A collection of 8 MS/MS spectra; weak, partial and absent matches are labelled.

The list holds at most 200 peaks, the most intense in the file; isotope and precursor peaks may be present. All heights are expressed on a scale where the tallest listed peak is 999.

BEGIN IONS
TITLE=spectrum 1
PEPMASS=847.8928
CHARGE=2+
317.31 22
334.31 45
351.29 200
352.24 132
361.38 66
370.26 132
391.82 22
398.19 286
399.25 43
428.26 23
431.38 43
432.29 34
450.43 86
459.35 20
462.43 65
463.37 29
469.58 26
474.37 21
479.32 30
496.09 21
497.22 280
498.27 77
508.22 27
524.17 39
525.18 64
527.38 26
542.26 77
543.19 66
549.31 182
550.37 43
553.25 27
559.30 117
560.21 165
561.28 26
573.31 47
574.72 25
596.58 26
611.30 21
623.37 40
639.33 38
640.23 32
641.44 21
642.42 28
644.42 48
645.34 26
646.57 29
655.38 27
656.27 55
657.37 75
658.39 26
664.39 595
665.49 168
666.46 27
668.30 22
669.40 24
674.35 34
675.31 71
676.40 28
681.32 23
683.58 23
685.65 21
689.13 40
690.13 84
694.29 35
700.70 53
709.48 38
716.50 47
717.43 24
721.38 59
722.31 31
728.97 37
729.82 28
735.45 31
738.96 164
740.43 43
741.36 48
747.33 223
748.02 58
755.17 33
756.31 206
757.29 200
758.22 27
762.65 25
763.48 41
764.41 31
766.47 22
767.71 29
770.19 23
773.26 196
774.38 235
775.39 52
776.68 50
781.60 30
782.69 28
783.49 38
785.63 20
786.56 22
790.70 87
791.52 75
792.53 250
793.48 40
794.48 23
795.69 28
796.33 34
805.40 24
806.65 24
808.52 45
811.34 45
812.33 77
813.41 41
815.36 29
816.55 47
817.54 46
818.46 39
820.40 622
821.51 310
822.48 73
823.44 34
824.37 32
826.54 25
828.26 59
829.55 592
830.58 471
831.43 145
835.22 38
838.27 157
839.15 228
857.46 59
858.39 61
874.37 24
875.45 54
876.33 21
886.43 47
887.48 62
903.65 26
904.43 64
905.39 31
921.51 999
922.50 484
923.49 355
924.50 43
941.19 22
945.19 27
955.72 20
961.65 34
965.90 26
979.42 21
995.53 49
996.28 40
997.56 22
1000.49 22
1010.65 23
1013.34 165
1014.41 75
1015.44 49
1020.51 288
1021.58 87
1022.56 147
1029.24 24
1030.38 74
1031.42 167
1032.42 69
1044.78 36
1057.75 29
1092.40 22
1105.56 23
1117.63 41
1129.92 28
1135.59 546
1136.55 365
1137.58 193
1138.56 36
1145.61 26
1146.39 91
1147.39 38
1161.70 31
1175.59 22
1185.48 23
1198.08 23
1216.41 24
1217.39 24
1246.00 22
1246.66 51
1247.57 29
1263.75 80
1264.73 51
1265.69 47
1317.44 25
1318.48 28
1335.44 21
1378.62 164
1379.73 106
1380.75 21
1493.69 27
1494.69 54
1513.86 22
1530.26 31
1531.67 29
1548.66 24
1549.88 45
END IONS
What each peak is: 921.51 y9; 820.40 y8; 664.39 y6; 1135.59 y11; 922.50 y9 M+1; 1136.55 y11 M+1; 821.51 y8 M+1; 1020.51 y10; 774.38 b7; 839.15 precursor-H2O++; 747.33 y14++; 756.31 b7-H2O; 549.31 y5; 665.49 y6 M+1; 1031.42 b10; 560.21 b5; 1013.34 b10-H2O; 1378.62 y13; 559.30 y11-H2O++; 1379.73 y13 M+1; 1146.39 b11; 1021.58 y10 M+1; 690.13 y13++; 542.26 b5-H2O; 675.31 b6; 1032.42 b10 M+1; 775.39 b7 M+1; 1246.66 y12-H2O; 550.37 y5 M+1; 763.48 y7; 1147.39 b11 M+1; 1531.67 b15-NH3; 676.40 b6 M+1; 1493.69 y14; 561.28 b5 M+1; 1548.66 b15; 1216.41 b12-NH3
Proposed peptide: NSDNQ(+0.98)DVTGVDSTTIK
Probability: 0.50
Not ruled out: NSDN(+0.98)QDVTGVDSTTIK 0.35; N(+0.98)SDNQDVTGVDSTTIK 0.10

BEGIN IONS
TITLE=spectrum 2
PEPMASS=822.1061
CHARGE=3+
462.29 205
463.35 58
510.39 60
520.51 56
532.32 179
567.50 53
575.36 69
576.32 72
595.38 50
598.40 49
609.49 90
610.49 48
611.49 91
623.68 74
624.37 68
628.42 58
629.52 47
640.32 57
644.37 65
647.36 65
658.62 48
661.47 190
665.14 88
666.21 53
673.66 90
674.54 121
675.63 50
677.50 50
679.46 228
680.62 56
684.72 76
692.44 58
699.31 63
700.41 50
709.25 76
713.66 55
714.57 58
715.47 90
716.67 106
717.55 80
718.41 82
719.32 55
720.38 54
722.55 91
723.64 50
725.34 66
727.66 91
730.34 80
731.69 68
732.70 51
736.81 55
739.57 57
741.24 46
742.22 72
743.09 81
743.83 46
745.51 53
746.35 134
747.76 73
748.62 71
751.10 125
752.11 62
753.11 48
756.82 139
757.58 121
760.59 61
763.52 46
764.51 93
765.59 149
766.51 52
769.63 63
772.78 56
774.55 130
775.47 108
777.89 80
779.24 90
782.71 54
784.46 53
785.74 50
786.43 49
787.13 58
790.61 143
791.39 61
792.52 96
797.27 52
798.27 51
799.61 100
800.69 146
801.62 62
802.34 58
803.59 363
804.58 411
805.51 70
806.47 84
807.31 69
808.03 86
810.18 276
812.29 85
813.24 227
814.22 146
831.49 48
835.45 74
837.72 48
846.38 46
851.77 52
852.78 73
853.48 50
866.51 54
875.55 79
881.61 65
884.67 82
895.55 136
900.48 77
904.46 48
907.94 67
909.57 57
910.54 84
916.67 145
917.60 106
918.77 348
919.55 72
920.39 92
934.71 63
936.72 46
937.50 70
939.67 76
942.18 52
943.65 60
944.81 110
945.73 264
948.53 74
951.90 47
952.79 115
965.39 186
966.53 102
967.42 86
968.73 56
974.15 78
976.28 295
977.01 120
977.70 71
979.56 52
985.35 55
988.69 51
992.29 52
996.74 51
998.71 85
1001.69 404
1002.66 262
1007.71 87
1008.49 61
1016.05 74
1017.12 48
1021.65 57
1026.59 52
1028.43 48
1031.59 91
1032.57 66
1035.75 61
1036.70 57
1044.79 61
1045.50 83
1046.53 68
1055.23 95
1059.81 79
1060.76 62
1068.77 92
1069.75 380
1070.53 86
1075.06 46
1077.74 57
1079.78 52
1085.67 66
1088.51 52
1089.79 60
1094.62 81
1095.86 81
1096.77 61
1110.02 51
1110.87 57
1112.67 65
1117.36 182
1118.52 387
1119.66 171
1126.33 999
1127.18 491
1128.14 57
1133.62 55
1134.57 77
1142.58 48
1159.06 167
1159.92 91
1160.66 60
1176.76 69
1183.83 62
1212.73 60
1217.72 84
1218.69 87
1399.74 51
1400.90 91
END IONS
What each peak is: 1126.33 y20++; 1001.69 b18++; 1118.52 y10; 803.59 y7; 918.77 y17++; 976.28 y18++; 462.29 y4; 1119.66 y10 M+1; 916.67 y8; 895.55 b16++; 774.55 b14++; 674.54 y6; 917.60 y8 M+1; 1031.59 y9; 609.49 y11++; 673.66 b12++; 806.47 b7-H2O; 1217.72 y11; 1094.62 b20++; 937.50 b8; 575.36 y5; 1032.57 y9 M+1; 725.34 b6; 628.42 b5; 463.35 y4 M+1; 675.63 y6 M+1
Proposed peptide: LVNWDPVLHTAVSDLEVISVEK as its M+1 isotope
Probability: 0.65
Not ruled out: none

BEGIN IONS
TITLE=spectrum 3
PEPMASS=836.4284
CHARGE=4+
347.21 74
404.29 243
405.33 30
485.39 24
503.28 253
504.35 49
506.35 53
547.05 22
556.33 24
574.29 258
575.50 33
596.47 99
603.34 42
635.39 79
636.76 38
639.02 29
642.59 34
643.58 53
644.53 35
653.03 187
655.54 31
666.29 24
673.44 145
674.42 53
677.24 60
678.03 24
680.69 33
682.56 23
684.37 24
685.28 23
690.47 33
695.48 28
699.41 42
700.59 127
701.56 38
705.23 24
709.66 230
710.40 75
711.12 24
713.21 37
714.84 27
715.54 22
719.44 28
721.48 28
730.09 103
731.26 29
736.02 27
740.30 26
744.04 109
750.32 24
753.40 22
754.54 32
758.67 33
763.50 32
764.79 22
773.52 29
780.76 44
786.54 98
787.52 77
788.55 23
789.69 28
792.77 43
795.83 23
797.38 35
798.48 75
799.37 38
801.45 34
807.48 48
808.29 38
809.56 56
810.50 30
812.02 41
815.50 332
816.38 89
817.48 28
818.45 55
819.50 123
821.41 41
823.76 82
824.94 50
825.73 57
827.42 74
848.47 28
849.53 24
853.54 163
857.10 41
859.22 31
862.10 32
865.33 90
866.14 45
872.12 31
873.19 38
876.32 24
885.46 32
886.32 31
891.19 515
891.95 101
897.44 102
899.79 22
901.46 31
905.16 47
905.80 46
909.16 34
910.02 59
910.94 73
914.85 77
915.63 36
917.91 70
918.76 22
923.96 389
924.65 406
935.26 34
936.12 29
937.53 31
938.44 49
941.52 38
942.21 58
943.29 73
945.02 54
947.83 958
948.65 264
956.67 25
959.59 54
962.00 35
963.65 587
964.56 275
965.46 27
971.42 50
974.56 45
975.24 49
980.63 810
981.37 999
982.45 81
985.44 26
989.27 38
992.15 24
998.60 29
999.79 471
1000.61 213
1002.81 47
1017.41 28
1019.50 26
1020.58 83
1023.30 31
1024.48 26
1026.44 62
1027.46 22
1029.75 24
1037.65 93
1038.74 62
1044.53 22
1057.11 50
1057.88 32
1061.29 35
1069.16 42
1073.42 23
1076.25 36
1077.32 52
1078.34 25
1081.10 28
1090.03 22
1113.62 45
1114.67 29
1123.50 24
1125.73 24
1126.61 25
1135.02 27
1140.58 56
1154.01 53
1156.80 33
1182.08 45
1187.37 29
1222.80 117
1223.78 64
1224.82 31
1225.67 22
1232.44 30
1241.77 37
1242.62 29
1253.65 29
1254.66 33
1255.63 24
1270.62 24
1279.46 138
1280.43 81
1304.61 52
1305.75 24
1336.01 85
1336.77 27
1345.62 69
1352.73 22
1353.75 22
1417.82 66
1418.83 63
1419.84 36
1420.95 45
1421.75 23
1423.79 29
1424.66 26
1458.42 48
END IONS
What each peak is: 947.83 b28+++; 980.63 b29+++; 963.65 y20++; 891.19 b26+++; 999.79 b30+++; 923.96 b27+++; 815.50 b24+++; 574.29 y6; 503.28 y5; 404.29 y4; 709.66 b13++; 653.03 b12++; 673.44 y7; 1279.46 b25++; 1222.80 b24++; 596.47 b11++; 786.54 y8; 1037.65 b20++; 865.33 b17++; 1336.01 b26++; 347.21 y3; 1417.82 b13; 1418.83 b13 M+1; 674.42 y7 M+1; 1304.61 b12; 504.35 y5 M+1; 603.34 b5; 405.33 y4 M+1; 956.67 y10; 1305.75 b12 M+1
Proposed peptide: SEEEKTTESGLIIPGSASEKPSEGIIVAVGN(+0.98)GR
Probability: 0.95
Not ruled out: none
Formula: C141H236N38O55; Precursor mass error: +0.2 ppm; Share of listed intensity explained: 42%

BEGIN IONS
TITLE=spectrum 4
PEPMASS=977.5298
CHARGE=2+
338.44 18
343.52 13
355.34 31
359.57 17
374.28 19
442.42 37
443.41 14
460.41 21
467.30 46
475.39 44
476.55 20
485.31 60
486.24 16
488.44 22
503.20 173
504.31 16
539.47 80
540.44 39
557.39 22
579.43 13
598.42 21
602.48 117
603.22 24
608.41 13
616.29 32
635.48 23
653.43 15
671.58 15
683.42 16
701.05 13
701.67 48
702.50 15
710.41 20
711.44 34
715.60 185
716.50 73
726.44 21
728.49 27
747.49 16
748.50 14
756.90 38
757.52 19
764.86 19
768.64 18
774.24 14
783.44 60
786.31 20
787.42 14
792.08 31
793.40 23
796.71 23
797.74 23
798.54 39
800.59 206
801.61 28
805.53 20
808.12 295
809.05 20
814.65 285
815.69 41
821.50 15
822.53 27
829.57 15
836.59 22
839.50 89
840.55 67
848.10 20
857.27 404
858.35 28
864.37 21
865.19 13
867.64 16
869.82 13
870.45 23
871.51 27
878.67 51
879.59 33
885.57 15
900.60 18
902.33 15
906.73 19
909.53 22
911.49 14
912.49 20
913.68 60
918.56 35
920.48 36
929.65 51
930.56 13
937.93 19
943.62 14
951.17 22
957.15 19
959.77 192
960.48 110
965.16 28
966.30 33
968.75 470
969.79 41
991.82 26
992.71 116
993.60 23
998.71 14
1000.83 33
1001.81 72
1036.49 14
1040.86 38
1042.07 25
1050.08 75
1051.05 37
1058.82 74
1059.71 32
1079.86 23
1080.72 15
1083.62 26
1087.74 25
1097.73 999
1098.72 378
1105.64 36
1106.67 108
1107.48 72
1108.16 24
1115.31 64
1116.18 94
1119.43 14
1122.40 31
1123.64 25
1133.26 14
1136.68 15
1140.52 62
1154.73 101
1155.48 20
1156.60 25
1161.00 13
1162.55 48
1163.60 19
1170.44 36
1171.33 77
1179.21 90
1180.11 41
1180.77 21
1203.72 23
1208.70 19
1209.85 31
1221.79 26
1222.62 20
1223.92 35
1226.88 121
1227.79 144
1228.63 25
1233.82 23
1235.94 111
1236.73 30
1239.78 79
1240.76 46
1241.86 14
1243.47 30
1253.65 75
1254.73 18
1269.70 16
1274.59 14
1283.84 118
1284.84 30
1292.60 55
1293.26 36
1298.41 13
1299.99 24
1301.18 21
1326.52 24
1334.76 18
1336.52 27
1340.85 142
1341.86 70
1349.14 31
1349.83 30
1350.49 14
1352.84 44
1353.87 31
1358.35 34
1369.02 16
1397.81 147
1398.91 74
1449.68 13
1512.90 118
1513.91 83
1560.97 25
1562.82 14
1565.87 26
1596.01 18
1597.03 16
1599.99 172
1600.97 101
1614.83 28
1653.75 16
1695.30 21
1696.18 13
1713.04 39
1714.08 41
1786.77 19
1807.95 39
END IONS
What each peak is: 1097.73 y10; 968.75 precursor-H2O++; 857.27 y17++; 1098.72 y10 M+1; 814.65 y7; 800.59 y16++; 715.60 y6; 1599.99 y16; 1397.81 y14; 1340.85 y13; 1226.88 y11; 1512.90 y15; 1283.84 y12; 602.48 y5; 1600.97 y16 M+1; 839.50 b9-H2O; 1513.91 y15 M+1; 539.47 b5-H2O; 1239.78 b13; 1398.91 y14 M+1; 716.50 y6 M+1; 1341.86 y13 M+1; 913.68 y8; 1240.76 b13 M+1; 1352.84 b14; 1714.08 y17 M+1; 815.69 y7 M+1; 1713.04 y17; 442.42 b4; 711.44 b8-NH3; 1353.87 b14 M+1; 355.34 b3; 1284.84 y12 M+1; 728.49 b8; 1221.79 b13-H2O; 488.44 y4; 557.39 b5; 710.41 b8-H2O; 443.41 b4 M+1
Proposed peptide: QIISN(+0.98)GGGEPSVVLNEVIK
Probability: 0.98
Not ruled out: none
Formula: C85H144N22O30; Precursor mass error: +1.6 ppm; Share of listed intensity explained: 48%

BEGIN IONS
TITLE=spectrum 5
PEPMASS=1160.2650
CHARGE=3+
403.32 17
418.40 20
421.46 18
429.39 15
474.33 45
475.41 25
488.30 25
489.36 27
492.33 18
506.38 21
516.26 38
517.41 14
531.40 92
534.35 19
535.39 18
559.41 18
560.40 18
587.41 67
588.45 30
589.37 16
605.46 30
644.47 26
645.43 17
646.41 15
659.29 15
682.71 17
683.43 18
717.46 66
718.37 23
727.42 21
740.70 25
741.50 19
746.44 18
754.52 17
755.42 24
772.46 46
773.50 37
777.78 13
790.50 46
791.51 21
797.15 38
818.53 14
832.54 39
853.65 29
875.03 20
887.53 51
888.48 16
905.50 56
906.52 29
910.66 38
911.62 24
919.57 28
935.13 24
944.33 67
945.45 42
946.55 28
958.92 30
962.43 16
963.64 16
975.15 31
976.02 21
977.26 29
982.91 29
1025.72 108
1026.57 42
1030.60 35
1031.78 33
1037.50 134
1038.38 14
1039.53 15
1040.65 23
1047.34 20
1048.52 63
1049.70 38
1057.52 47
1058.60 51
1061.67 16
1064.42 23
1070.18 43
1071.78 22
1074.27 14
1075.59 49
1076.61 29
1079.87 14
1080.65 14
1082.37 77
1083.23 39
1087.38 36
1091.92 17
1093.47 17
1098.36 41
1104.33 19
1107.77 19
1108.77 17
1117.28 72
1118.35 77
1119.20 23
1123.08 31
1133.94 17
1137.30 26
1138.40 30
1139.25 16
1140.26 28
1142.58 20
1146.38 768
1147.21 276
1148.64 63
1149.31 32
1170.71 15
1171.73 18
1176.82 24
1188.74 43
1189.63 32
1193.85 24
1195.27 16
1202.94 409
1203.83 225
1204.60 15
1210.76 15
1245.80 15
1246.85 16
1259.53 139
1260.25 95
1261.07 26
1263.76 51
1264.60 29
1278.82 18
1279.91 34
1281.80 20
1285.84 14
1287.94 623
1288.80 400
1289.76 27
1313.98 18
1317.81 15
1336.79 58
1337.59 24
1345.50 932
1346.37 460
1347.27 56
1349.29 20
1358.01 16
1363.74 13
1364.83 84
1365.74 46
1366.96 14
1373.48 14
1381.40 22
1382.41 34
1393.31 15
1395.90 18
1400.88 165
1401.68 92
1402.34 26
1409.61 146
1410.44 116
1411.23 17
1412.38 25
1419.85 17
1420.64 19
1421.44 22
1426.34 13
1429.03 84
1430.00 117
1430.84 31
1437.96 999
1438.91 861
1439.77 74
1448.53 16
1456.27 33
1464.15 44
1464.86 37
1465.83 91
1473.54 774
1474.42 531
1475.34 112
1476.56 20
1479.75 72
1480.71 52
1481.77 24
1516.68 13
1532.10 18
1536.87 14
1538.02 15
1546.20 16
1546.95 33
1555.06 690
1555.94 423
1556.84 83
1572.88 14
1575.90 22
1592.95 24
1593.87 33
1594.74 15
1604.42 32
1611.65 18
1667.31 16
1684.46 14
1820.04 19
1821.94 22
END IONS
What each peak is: 1437.96 y28++; 1345.50 y26++; 1473.54 y29++; 1146.38 y22++; 1555.06 y30++; 1287.94 y25++; 1202.94 y23++; 1409.61 y27++; 1259.53 y24++; 1430.00 b15; 1025.72 y19++; 531.40 y5; 1465.83 b29-H2O++; 1364.83 y13; 1429.03 y28-H2O++ or y28-NH3++; 1479.75 y14; 717.46 y7; 1048.52 y10; 905.50 b9; 1480.71 y14 M+1; 1263.76 y12; 1075.59 b11; 1365.74 y13 M+1; 790.50 b8; 1188.74 b12; 832.54 y8; 910.66 y17++; 1049.70 y10 M+1; 1189.63 b12 M+1; 1604.42 y31++; 1430.84 b15 M+1; 975.15 y18++; 605.46 b6; 1264.60 y12 M+1; 1076.61 b11 M+1; 906.52 b9 M+1; 919.57 y9; 718.37 y7 M+1; 791.51 b8 M+1
Proposed peptide: IGTVYAGQN(+0.98)GIIGALTENLIDTSKESDADISALK
Probability: 0.95
Not ruled out: none
Formula: C150H248N38O56; Precursor mass error: +0.2 ppm; Share of listed intensity explained: 48%

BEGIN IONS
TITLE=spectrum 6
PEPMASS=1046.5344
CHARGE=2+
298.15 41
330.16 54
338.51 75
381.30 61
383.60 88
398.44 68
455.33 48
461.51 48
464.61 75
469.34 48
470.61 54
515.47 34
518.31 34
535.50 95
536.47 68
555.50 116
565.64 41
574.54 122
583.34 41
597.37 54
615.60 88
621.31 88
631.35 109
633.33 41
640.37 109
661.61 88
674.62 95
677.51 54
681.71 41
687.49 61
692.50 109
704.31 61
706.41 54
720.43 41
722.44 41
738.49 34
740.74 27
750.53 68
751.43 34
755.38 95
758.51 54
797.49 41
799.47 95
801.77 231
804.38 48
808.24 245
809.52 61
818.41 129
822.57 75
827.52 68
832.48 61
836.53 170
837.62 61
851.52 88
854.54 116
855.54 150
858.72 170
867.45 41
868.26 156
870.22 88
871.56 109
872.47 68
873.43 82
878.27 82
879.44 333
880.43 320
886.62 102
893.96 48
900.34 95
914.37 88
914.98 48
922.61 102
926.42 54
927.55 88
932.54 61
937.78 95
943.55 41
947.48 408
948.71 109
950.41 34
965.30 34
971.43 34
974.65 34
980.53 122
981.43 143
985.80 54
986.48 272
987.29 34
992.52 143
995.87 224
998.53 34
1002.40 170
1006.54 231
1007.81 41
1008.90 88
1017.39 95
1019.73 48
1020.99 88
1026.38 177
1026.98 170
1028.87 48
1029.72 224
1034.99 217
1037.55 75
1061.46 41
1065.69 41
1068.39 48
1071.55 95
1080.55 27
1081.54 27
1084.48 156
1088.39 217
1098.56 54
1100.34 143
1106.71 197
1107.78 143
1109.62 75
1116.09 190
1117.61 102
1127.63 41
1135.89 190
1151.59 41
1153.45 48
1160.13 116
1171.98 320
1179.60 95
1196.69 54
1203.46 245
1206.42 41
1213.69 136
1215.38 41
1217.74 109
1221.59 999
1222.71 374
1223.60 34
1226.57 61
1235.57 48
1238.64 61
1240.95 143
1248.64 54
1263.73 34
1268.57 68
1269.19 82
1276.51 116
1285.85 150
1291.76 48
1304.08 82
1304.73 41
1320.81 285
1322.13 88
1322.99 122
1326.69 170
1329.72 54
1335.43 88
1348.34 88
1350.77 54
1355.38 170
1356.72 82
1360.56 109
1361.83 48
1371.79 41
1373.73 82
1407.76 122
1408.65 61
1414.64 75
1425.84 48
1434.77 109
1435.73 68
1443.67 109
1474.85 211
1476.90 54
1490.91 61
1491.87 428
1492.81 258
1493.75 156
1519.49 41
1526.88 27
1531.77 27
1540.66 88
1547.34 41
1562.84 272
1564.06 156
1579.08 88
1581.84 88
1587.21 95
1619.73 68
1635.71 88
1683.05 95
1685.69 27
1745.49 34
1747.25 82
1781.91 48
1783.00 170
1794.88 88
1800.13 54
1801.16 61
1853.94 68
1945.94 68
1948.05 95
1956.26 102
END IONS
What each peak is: 1221.59 y11; 1491.87 y14; 1222.71 y11 M+1; 879.44 y8; 1320.81 y12; 986.48 b10; 1562.84 y15; 1492.81 y14 M+1; 1106.71 y10; 992.52 y9; 1107.78 y10 M+1; 1213.69 b12; 854.54 b9-NH3; 640.37 b7-H2O; 871.56 b9; 1434.77 y13; 535.50 y4; 755.38 b8-NH3; 1540.66 b16-NH3; 872.47 b9 M+1; 1435.73 y13 M+1; 1945.94 b19; 1196.69 b12-NH3; 1425.84 b15-NH3; 1781.91 b18-NH3; 583.34 b6-H2O; 633.33 y5-NH3; 1371.79 b14; 518.31 y4-NH3; 974.65 y9-H2O; 987.29 b10 M+1; 1685.69 b17
Proposed peptide: SITDLAGNVN(+0.98)NIASADQIFK
Probability: 0.85
Not ruled out: SITDLAGNVNN(+0.98)IASADQIFK 0.15
Formula: C90H146N24O33; Precursor mass error: +2.8 ppm; Share of listed intensity explained: 25%

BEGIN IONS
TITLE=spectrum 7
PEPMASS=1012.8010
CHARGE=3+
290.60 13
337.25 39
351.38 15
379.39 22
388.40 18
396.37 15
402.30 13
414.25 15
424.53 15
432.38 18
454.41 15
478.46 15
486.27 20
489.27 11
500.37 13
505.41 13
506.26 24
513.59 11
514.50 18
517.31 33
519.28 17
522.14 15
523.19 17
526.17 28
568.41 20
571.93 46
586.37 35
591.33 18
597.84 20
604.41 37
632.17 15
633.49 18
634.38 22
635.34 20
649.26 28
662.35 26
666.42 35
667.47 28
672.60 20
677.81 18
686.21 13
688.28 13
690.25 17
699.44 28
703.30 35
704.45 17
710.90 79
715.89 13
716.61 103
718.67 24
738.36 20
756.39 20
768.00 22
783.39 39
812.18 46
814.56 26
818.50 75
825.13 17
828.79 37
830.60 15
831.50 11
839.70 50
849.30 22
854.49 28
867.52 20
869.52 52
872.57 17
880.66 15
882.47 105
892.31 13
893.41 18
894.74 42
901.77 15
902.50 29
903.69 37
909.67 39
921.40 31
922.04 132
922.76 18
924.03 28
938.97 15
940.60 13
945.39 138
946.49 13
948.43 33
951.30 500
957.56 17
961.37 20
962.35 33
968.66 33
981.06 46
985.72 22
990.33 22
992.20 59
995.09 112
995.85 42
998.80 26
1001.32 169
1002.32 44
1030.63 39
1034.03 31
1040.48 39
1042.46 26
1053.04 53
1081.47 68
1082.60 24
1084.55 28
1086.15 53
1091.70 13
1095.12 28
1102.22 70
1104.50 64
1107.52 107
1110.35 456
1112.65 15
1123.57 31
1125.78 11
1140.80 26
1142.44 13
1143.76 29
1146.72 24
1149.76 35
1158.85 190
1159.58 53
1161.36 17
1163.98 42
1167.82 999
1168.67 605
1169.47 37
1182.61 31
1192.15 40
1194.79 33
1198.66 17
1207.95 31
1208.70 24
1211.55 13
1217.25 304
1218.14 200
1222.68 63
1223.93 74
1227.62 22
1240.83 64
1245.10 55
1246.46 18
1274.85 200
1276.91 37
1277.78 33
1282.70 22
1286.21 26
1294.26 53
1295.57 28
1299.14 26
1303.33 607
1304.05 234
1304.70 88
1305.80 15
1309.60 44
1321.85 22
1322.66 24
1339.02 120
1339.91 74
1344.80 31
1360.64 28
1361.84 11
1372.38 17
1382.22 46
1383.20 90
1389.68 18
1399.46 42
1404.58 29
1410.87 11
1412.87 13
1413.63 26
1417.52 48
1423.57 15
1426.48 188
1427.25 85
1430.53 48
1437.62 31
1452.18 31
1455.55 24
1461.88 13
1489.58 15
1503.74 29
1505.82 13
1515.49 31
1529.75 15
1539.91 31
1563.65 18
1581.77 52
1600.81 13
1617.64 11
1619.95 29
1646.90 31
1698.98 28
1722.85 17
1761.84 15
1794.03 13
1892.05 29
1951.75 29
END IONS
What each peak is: 1167.82 y22++; 1303.33 y25++; 1110.35 y21++; 1217.25 y23++; 1274.85 y24++; 1158.85 y22-H2O++ or y22-NH3++; 922.04 y27+++; 1339.02 y26++; 995.09 b21-H2O++; 716.61 y6; 1304.70 y12-NH3; 1382.22 y27++; 1030.63 y9; 604.41 b7; 703.30 b8; 1646.90 y15; 902.50 y8; 1503.74 b16; 990.33 b11; 486.27 y4-H2O; 704.45 b8 M+1; 1305.80 y12-NH3 M+1
Proposed peptide: SVSSAGDVN(+0.98)GDGLDDLIVGAYQADPDNKDK
Probability: 0.95
Not ruled out: none
Formula: C126H198N34O53; Precursor mass error: -1.0 ppm; Share of listed intensity explained: 34%

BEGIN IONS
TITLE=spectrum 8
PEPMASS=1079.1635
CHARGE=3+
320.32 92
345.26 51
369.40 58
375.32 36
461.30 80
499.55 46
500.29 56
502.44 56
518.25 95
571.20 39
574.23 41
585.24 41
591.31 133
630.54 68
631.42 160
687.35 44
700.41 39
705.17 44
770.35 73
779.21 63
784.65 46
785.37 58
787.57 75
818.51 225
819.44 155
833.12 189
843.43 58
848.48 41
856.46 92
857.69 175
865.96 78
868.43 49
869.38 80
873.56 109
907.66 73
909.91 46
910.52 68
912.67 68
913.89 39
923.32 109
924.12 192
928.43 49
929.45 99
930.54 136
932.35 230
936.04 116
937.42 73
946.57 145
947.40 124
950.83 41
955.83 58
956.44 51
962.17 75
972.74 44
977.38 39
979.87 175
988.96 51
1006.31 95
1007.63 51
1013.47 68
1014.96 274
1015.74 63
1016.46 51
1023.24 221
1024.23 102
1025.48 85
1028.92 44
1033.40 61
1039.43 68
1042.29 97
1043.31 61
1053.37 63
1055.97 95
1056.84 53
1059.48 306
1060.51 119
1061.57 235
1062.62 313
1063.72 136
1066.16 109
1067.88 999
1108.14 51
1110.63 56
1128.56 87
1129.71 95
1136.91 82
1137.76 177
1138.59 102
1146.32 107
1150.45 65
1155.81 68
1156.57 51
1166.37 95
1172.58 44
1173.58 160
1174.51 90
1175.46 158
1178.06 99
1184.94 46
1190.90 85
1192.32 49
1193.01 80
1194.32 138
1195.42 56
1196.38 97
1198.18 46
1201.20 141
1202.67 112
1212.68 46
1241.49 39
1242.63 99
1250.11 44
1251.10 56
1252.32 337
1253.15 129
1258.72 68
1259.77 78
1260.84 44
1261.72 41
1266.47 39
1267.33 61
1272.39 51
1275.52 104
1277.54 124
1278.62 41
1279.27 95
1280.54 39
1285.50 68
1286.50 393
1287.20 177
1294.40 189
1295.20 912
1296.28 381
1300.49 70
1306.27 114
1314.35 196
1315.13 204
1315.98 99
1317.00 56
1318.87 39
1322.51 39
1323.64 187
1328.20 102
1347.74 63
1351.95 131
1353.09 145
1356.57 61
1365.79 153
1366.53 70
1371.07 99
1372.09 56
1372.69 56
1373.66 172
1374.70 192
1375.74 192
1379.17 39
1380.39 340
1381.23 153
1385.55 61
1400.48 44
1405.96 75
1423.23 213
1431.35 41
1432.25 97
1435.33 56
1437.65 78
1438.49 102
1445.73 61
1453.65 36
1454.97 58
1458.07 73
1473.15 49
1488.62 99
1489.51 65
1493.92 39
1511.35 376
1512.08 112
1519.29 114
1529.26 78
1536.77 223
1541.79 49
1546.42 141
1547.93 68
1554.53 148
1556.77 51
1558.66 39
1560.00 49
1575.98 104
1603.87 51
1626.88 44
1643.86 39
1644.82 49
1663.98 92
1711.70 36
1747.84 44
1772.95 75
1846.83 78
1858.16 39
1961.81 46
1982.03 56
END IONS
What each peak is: 1059.48 y9; 932.35 b18++; 818.51 y7; 1023.24 y20++; 1314.35 b26-H2O++; 979.87 y19++ or b20-H2O++; 1373.66 y13 or b27++; 1173.58 b11-H2O; 1365.79 b13; 1554.53 y30++; 946.57 y8; 1194.32 y23++; 591.31 y5; 1060.51 y9 M+1; 936.04 y18++; 929.45 y8-NH3; 1488.62 y14 or b29++; 518.25 b5-NH3; 1259.77 y11; 1251.10 y24++; 988.96 b20++; 928.43 y8-H2O; 1172.58 y10; 1260.84 y11 M+1; 1747.84 b17; 375.32 y3
Proposed peptide: QSFDGISNDNLSSHASSN(+0.98)GGSLLQNITDNNK
Probability: 0.90
Not ruled out: QSFDGISNDNLSSHASSNGGSLLQN(+0.98)ITDNNK 0.05
Formula: C131H207N41O55; Precursor mass error: +0.8 ppm; Share of listed intensity explained: 16%

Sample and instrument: Organisms in this study: Bathymodiolus thermophilus and Bathymodiolus azoricus. Experimental condition: material: gill tissue. The digest was prepared with trypsin. Fragment m/z values are accurate only to about 0.5.